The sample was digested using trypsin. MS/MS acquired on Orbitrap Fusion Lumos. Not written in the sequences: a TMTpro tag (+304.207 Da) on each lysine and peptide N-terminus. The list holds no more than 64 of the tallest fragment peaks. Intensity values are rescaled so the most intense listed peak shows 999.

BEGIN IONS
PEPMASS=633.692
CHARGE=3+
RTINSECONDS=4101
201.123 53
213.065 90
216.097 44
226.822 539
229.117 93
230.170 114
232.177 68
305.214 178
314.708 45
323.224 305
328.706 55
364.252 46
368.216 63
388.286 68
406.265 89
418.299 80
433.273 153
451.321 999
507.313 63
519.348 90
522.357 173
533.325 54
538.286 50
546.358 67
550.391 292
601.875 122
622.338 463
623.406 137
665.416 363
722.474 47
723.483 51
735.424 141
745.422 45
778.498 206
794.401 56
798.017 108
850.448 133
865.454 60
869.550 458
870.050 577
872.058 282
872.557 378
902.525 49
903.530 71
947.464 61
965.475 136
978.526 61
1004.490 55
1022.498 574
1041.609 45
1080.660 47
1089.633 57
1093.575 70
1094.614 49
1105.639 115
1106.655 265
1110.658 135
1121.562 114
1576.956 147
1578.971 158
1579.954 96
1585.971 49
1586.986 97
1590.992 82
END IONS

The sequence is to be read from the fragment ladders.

In neutral form, the 3+ precursor at m/z 633.692 has a mass of 1898.054 Da.

y ions in order from the C-terminus, measured from water plus a proton (19.018):
y1 451.321: +432.303 = K(+304.21)
y2 550.391: +99.070 = V
y3 665.416: +115.025 = D
y4 778.498: +113.082 = L/I
Remainder from the last y ion to MH+: 1120.56 = an open gap

b series, reading in from the N-terminus, initial value a proton (1.007):
b1 406.265: +405.258 = T with the terminal +304.21
b2 507.313: +101.048 = T
b3 622.338: +115.025 = D
b4 735.424: +113.086 = L/I
b5 850.448: +115.024 = D
b6 965.475: +115.027 = D
b7 1022.498: +57.023 = G
b8 1121.562: +99.064 = V

The matching sequence is TTDLDDGVIDVK, which has a calculated mass of 1898.049 Da. Caveat: nothing in these steps tells L from I.

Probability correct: 99%
Explained peaks: 305.214 [cleaved tag], 406.265 [b1], 451.321 [y1], 507.313 [b2], 550.391 [y2], 622.338 [b3], 665.416 [y3], 735.424 [b4], 778.498 [y4], 850.448 [b5], 947.464 [b6-H2O], 965.475 [b6], 1004.490 [b7-H2O], 1022.498 [b7], 1093.575 [a8], 1121.562 [b8]